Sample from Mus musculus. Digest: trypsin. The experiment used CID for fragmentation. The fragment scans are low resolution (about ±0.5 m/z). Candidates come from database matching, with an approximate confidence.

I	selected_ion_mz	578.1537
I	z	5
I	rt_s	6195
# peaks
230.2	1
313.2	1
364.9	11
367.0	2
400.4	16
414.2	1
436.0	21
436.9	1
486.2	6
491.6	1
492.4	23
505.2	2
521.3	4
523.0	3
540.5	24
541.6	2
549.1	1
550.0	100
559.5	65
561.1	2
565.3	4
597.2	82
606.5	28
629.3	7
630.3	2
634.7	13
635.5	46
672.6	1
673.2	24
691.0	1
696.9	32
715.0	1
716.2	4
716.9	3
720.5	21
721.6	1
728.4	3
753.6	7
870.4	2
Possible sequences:
1. [TMT6plex]-IASQVAALDLGYK[TMT6plex]PGVEAIRK[TMT6plex] [0.99]
Modified residues: a TMT 6/10/11-plex tag on the N-terminus, a TMT 6/10/11-plex tag on K13 and a TMT 6/10/11-plex tag on K21; Chemical formula: C123[13C]12H227N30[15N]3O35; Monoisotopic mass: 2885.7311 Da; Precursor error: +0.4 ppm; Intensity explained: 84%; Cleavages seen: 6 of 20; Protein: NADH-ubiquinone oxidoreductase 75 kDa subunit, mitochondrial (Ndufs1, Q91VD9); Location: 519-539; Protein's organism: Mus musculus; Precursor neutral mass: 2885.732 Da; Order not fixed by the main ion series: I1-Q4, L8-L10, Y12-K21
Matched peaks:
540.5 y10^3
559.5 y11^3
673.2 y14^3
696.9 y15^3
720.5 y16^3
753.6 y17^3
629.3 b4
728.4 b5
364.9 b5^2
400.4 b6^2
436.0 b7^2
606.5 b10^2
634.7 b11^2
492.4 b8^2 or y7-18^2
550.0 y8^2 or b9^2
597.2 y12^3 or b10-18^2
630.3 b4+i